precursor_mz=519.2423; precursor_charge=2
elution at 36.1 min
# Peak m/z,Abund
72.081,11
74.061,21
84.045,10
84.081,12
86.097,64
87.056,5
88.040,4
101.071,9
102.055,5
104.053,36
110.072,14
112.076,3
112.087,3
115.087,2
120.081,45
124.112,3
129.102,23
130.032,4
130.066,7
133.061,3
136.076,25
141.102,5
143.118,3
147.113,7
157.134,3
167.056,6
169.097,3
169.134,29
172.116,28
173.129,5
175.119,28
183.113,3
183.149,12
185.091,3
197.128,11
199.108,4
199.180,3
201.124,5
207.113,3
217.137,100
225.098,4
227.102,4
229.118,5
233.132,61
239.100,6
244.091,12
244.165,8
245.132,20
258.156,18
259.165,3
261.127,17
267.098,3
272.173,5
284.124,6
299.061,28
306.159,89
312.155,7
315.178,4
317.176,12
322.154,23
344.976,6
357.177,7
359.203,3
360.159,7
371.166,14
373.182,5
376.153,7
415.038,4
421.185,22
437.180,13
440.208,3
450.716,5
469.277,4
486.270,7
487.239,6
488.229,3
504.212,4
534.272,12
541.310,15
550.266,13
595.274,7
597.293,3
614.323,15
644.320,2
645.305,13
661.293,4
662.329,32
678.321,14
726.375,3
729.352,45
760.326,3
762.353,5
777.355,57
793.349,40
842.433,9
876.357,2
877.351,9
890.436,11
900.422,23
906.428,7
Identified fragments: 175.119: y1; 306.159: y2; 421.185: y3; 534.272: y4; 662.329: y5; 777.355: y6; 890.436: y7; 261.127: b2; 376.153: b3; 504.212: b4; 644.320: y5-H2O; 645.305: y5-NH3; 760.326: y6-NH3; 197.128: b2-CH4SO; 312.155: b3-CH4SO; 233.132: a2; 487.239: prec-CH4SO²⁺; 357.177: internal LDQ; 360.159: internal IDM; 84.045: immonium Q-NH3; 86.097: immonium L/I; 88.040: immonium D; 101.071: immonium Q; 104.053: immonium M; 112.087: immonium R-NH3
Possible peptides: {"M(ox)LDQIDMR": "confident, 99%"}
PTMs: oxidation on M1
Calculated monoisotopic mass: 1036.4682 Da
Precursor mass error: +1.8 ppm
Cleavages seen: 7 of 7
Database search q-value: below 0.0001
Source protein: ATP-dependent RNA helicase SUB2 (SMACR_05233, A0A8S8ZT97)
Species: Sordaria macrospora
Observed mass: 1036.470 Da
Residues whose order the peaks leave open: none

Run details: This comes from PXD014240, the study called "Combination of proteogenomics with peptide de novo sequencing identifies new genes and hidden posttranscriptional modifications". organism=Sordaria macrospora. Sample conditions: strain: R19027 (wild type); genotype: wild type; genome: PRJNA391581; material: mycelium; time: 7 days; medium: BMM liquid medium; method: trypsin digestion, pH 8. Proteins were proteolysed with trypsin.